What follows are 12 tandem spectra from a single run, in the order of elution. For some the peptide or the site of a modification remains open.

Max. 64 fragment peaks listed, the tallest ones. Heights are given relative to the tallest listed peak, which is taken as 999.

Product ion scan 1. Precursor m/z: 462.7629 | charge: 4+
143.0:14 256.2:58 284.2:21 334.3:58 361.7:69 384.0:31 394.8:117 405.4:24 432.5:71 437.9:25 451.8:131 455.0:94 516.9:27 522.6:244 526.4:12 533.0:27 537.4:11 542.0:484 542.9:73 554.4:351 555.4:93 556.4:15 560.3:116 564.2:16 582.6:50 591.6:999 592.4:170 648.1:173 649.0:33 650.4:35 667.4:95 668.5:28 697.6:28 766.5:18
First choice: no reliable match

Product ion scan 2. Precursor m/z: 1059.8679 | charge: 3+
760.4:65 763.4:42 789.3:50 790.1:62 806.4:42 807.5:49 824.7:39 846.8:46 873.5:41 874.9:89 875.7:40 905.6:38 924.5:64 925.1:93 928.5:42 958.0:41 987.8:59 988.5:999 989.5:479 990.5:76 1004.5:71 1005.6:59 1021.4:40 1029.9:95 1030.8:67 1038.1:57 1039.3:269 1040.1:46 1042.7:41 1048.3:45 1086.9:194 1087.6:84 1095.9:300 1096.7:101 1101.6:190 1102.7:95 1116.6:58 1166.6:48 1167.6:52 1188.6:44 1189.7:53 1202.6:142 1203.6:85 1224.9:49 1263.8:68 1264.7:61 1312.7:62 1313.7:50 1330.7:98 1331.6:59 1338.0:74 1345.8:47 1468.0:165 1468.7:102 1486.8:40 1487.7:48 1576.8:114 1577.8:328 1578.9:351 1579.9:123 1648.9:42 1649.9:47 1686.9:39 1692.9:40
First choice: not identified

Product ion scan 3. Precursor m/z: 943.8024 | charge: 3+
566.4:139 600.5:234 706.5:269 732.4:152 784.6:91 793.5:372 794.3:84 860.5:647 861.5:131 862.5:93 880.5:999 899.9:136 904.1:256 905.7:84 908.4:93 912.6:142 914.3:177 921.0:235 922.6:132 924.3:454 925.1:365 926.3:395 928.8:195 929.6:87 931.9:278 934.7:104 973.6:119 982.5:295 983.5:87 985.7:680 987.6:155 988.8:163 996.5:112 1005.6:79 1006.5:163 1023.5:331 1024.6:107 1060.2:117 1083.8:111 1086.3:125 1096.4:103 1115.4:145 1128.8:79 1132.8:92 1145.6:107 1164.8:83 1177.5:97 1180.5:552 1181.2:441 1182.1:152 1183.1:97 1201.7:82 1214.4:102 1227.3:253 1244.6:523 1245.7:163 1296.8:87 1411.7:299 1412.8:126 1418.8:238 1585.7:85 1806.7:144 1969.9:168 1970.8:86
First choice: LLQEGQALEYVC[+71.0371]PSGFYPYPVQTR (40%)
Interpreted peaks: y5 (600.5) | y12²⁺ (706.5) | y13-H2O²⁺ (784.6) | y13²⁺ (793.5) | y7 (860.5) | y7 13C (861.5) | b16²⁺ (904.1) | y15²⁺ (924.3) | b9 (982.5) | b9 13C (983.5) | b17²⁺ (985.7) | y16²⁺ (988.8) | y8-H2O (1005.6) | y8-NH3 (1006.5) | y8 (1023.5) | y8 13C (1024.6) | b19²⁺ (1115.4) | b10 (1145.6) | b11 (1244.6) | b11 13C (1245.7) | y12 (1411.7) | y12 13C (1412.8) | b12 (1418.8) | y13 (1585.7) | b16 (1806.7) | b17 (1969.9) | b17 13C (1970.8)

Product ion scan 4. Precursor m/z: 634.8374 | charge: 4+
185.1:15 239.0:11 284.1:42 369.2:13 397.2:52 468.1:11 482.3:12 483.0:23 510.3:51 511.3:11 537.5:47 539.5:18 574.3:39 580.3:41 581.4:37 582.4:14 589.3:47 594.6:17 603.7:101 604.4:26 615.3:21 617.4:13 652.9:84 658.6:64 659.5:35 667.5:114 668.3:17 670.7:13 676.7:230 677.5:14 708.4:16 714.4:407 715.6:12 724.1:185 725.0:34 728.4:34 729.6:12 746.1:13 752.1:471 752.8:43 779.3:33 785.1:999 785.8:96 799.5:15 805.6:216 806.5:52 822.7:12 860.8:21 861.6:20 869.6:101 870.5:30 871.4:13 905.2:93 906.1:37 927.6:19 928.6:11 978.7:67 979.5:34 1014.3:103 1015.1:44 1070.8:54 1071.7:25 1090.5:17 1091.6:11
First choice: no peptide assigned

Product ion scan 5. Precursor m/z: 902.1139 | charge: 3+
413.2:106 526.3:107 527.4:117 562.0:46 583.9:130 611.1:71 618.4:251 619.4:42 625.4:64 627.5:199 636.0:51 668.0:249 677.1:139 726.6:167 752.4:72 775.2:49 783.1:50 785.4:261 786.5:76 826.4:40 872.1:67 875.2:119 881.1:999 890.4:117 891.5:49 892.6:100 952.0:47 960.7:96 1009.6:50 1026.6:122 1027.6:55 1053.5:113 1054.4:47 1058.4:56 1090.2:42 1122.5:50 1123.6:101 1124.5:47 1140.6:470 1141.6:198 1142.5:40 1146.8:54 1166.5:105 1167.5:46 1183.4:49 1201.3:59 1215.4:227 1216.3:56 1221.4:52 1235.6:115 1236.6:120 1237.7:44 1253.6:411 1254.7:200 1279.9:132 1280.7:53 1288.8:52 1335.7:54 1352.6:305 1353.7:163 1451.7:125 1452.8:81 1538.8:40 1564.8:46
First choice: RM[+15.9949]PC[+57.0215]AE[+14.0157]DYLSVVLNQLC[+57.0215]VLHEK (60%); R[+14.0157]M[+15.9949]PC[+57.0215]AEDYLSVVLNQLC[+57.0215]VLHEK (15%); RM[+15.9949]PC[+57.0215]AED[+14.0157]YLSVVLNQLC[+57.0215]VLHEK (5%)
Source protein: Albumin (ALB, P02768)
Position in protein: 469-490
Interpreted peaks, assuming the first: y3 (413.2) | y4 (526.3) | b8²⁺ (527.4) | b9²⁺ (583.9) | y5 (625.4) | b10²⁺ or y10²⁺ (627.5) | b11-H2O²⁺ or y11-H2O²⁺ (668.0) | y11²⁺ or b11²⁺ (677.1) | y12²⁺ or b12²⁺ (726.6) | b13²⁺ (783.1) | y6 (785.4) | y6 13C (786.5) | y14²⁺ (826.4) | b7 (890.4) | b7 13C (891.5) | b16²⁺ (960.7) | y8-NH3 (1009.6) | y8 (1026.6) | y8 13C (1027.6) | b8 (1053.5) | b8 13C (1054.4) | b18²⁺ (1090.2) | y9-H2O (1122.5) | y9-NH3 (1123.6) | y9-NH3 13C (1124.5) | y9 (1140.6) | y9 13C (1141.6) | b19²⁺ (1146.8) | b9 (1166.5) | b9 13C (1167.5) | y20²⁺ (1201.3) | b20²⁺ (1215.4) | b10-H2O (1235.6) | b10-NH3 or y10-NH3 (1236.6) | y10 or b10 (1253.6) | b21²⁺ (1279.9) | b11 (1352.6) | b11 13C (1353.7) | b12 (1451.7) | b12 13C (1452.8) | y13 (1538.8) | b13 (1564.8)

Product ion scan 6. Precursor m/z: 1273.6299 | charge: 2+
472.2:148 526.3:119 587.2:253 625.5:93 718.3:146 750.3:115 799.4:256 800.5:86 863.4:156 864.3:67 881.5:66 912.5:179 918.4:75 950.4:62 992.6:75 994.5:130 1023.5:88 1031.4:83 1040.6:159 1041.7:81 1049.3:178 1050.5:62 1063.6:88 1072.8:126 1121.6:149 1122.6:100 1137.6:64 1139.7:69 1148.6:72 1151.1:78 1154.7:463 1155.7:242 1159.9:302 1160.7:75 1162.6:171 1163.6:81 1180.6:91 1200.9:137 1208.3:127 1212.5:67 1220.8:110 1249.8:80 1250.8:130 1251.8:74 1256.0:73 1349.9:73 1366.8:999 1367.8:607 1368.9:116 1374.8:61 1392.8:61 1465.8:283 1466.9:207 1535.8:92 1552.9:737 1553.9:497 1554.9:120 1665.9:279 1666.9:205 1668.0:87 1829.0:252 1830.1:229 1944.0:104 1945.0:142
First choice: MPC[+57.0215]AE[+14.0157]DYLSVVLNQLC[+57.0215]VLHE[+14.0157]K (80%); MPC[+57.0215]AED[+14.0157]YLSVVLNQLC[+57.0215]VLHE[+14.0157]K (5%)
Source protein: Albumin (ALB, P02768)
Position in protein: 470-490
Interpreted peaks, assuming the first: y10-H2O²⁺ (625.5) | b6 (718.3) | y6 (799.4) | y6 13C (800.5) | b7-H2O (863.4) | b7 (881.5) | y7 (912.5) | b8 (994.5) | y8-NH3 (1023.5) | y8 (1040.6) | y8 13C (1041.7) | y9-NH3 (1137.6) | y9 (1154.7) | y9 13C (1155.7) | y19²⁺ (1159.9) | b10-H2O (1162.6) | b10-H2O 13C (1163.6) | b10 (1180.6) | y20²⁺ (1208.3) | y10-H2O (1249.8) | y11 (1366.8) | y11 13C (1367.8) | b12-H2O (1374.8) | b12 (1392.8) | y12 (1465.8) | y12 13C (1466.9) | y13-NH3 (1535.8) | y13 (1552.9) | y13 13C (1553.9) | y14 (1665.9) | y14 13C (1666.9) | y15 (1829.0) | y15 13C (1830.1) | y16 (1944.0) | y16 13C (1945.0)

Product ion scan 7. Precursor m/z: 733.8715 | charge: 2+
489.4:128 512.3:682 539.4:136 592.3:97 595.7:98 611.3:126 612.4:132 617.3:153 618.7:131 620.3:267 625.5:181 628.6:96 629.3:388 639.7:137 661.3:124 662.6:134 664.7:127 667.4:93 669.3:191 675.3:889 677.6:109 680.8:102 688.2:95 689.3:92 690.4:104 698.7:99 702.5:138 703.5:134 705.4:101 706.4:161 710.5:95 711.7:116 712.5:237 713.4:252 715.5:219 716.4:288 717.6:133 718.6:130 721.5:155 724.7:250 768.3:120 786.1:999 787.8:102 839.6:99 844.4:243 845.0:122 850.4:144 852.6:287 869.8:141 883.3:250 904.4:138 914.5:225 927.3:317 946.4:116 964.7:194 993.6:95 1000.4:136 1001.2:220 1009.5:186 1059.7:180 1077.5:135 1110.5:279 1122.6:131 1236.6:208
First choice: DQLPYIC[+71.0371]QFGIV (40%)
Interpreted peaks: b5 (617.3) | b6-NH3 (713.4) | y7 (850.4) | b7 (904.4) | y9 (1110.5) | b10 (1236.6)

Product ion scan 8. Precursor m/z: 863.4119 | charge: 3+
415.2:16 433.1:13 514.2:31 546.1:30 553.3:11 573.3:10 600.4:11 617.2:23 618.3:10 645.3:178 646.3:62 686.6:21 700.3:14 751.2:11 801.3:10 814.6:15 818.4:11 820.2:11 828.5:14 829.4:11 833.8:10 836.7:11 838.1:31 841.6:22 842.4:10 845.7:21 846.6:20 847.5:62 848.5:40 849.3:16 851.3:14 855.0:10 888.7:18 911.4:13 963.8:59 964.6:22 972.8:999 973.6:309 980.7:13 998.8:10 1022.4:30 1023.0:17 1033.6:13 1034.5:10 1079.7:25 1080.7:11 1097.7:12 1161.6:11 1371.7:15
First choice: MDWLVPATC[+57.0215]E[+14.0157]PIQSVFFFSGDK (85%)
Mods: carbamidomethylation on C9 and methylation on E10
Precursor mass error: +0.4 ppm
Source protein: Vitronectin (VTN, P04004)
Position in protein: 422-443
Interpreted peaks: b4 (546.1) | a5 (617.2) | b5 (645.3) | b5 13C (646.3) | y12²⁺ (686.6) | y14²⁺ (838.1) | y7 (847.5) | y7 13C (848.5) | y17²⁺ (972.8) | y18²⁺ (1022.4)

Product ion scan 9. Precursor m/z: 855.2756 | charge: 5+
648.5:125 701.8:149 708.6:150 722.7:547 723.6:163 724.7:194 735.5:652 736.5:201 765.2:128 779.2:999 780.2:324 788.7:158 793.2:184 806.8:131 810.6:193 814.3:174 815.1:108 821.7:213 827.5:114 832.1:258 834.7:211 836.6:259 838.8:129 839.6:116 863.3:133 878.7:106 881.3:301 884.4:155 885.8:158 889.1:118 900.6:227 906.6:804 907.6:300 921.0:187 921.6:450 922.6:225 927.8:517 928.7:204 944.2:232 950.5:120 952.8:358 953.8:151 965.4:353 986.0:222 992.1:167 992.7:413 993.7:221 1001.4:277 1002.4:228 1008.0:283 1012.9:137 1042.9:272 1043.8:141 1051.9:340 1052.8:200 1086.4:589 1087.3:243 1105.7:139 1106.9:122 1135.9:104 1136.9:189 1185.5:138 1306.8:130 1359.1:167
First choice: LLSHC[+71.0371]LLVTLAAHLPAEFTPAVHASLDKFLASVSTVLTSK (60%)
Interpreted peaks: y6 (648.5) | b13²⁺ (722.7) | y7 (735.5) | y7 13C (736.5) | b14²⁺ (779.2) | y8 (834.7) | b16²⁺ (863.3) | y26³⁺ (906.6) | y9 (921.6) | y9 13C (922.6) | b17²⁺ (927.8) | b8 (950.5) | y18²⁺ (952.8) | y10 (992.7) | y10 13C (993.7) | b18²⁺ (1001.4) | b19²⁺ or b9 (1051.9) | y21²⁺ (1086.4) | y11 (1105.7) | y11 13C (1106.9) | b21²⁺ (1135.9) | y22²⁺ (1136.9) | b22²⁺ (1185.5) | b12 (1306.8) | y26²⁺ (1359.1)

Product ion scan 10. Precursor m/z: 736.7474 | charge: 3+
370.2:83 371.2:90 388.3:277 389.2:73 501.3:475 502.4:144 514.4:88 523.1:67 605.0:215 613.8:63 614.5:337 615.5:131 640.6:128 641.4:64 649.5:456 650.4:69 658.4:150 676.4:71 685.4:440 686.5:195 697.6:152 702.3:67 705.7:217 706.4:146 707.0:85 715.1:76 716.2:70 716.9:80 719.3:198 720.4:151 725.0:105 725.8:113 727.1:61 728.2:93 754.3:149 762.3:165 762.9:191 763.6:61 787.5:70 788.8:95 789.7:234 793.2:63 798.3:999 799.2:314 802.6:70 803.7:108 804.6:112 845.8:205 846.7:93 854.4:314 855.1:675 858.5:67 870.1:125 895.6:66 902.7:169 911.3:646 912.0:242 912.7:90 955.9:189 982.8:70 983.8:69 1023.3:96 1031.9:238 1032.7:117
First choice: QLYNVE[+57.0215]ATSYALLALLQLK (35%); [+57.0215]-QLYNVEATSYALLALLQLK (30%)
Interpreted peaks, assuming the first: y3-H2O (370.2) | y3-NH3 (371.2) | y3 (388.3) | y3 13C (389.2) | y4 (501.3) | y4 13C (502.4) | b10-H2O²⁺ (605.0) | b10²⁺ (613.8) | y5 (614.5) | y5 13C (615.5) | b11²⁺ (649.5) | y6 (685.4) | y6 13C (686.5) | y7 or b14²⁺ (798.3) | b6 (804.6) | y15²⁺ or b15-H2O²⁺ (845.8) | b15²⁺ (854.4) | b7-NH3 (858.5) | y16²⁺ (902.7) | b16²⁺ or y8 (911.3) | y9 (982.8)

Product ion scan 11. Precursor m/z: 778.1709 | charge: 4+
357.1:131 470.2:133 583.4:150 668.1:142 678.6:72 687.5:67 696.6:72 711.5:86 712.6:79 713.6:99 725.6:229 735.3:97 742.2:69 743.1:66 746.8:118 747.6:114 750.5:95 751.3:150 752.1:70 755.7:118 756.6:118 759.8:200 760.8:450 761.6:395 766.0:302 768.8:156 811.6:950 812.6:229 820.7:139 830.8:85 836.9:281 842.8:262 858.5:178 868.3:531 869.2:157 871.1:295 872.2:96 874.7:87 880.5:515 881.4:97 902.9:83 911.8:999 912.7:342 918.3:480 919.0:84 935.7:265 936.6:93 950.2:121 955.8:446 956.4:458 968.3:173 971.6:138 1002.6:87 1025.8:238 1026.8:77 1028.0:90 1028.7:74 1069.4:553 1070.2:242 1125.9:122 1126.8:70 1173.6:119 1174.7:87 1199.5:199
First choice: NELLIQFLSDLSLTADGFIGHYIFRPK at M+2 (99%)
Mods: none
Source protein: Procollagen C-endopeptidase enhancer 2 (PCOLCE2, Q9UKZ9)
Position in protein: 244-270
Interpreted peaks: b3 (357.1) | b4 (470.2) | b5 (583.4) | y11²⁺ (668.1) | b12²⁺ (687.5) | b6 (711.5) | y12²⁺ (725.6) | y13²⁺ (760.8) | y14²⁺ (811.6) | b7 (858.5) | y15²⁺ (868.3) | y23³⁺ (880.5) | y16²⁺ (911.8) | y24³⁺ (918.3) | y25³⁺ or b25³⁺ (955.8) | y17²⁺ (968.3) | b8 (971.6) | y18²⁺ (1025.8) | y19²⁺ (1069.4) | y20²⁺ (1125.9) | b10 (1173.6) | b10 13C (1174.7) | y21²⁺ (1199.5)

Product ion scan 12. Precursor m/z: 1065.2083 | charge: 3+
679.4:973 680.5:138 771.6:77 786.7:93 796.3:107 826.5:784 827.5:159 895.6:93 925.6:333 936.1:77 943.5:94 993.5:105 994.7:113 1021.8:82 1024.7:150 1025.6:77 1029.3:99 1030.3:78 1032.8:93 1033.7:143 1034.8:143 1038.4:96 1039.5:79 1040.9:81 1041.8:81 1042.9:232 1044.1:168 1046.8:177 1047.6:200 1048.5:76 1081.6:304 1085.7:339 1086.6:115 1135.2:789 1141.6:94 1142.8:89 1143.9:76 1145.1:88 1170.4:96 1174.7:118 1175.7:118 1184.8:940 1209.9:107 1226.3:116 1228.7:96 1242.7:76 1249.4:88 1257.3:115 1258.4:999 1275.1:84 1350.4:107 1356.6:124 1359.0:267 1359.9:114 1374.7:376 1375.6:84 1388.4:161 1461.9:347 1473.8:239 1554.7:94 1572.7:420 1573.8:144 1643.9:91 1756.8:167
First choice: C[+57.0215]EVIE[+14.0157]GLEDDTVVVALDLQGVVFPYFPR (10%); C[+57.0215]EVIEGLE[+14.0157]DDTVVVALDLQGVVFPYFPR (10%); C[+57.0215]E[+14.0157]VIEGLEDDTVVVALDLQGVVFPYFPR (10%)
Interpreted peaks, assuming the first: y5 (679.4) | y5 13C (680.5) | y6 (826.5) | y6 13C (827.5) | y7 (925.6) | y8 (1024.7) | y8 13C (1025.6) | y9 (1081.6) | b20²⁺ (1085.7) | b21²⁺ (1135.2) | b10 (1174.7) | b22²⁺ (1184.8) | b23-H2O²⁺ (1249.4) | b23²⁺ (1258.4) | y23²⁺ (1275.1) | b12-H2O (1356.6) | b12 (1374.7) | b12 13C (1375.6) | b25²⁺ (1388.4) | b26²⁺ (1461.9) | b13 (1473.8) | b14 (1572.7) | b14 13C (1573.8) | b15 (1643.9) | b16 (1756.8)

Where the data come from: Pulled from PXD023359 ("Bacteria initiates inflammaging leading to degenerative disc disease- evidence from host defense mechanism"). Sample organism: Homo sapiens. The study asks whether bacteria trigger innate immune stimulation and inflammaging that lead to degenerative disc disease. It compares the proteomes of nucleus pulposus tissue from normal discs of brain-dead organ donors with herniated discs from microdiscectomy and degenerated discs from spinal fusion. The sample: clinical group: degenerated disc. Proteolysis: trypsin. MS2 spectra: CID, acquired on LTQ Orbitrap Velos. The fragment scans are low resolution (about ±0.5 m/z).